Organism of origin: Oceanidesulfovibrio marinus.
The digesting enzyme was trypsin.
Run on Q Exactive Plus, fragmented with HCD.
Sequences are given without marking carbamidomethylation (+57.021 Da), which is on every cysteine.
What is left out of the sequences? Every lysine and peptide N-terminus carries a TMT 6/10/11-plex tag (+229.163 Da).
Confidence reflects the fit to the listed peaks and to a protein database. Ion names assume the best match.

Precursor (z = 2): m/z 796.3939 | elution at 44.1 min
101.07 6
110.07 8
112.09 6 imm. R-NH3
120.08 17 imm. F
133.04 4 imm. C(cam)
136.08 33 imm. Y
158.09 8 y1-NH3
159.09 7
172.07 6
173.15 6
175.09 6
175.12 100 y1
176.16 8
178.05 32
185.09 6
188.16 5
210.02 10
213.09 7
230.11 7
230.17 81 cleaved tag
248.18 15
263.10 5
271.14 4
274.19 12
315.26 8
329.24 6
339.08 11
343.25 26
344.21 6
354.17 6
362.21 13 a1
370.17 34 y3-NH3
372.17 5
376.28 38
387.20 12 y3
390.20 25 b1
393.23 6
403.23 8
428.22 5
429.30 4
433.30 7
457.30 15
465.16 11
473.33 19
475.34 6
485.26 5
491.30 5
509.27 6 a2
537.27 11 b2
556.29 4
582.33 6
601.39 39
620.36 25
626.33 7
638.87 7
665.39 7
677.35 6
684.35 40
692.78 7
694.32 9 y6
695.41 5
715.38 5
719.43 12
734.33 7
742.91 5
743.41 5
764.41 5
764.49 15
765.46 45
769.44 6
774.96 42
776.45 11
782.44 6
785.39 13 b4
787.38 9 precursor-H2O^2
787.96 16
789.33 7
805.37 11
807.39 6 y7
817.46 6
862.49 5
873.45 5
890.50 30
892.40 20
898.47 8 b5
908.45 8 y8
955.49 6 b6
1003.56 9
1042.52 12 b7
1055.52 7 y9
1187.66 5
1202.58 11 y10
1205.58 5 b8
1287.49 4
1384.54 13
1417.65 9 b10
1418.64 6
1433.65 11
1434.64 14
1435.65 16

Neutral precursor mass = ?
1590.773 Da, i.e. (m/z − 1.00728) × 2.

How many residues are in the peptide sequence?
Peptide length = 11 residues.

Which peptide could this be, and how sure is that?
CFFTLGSYPDR [0.99]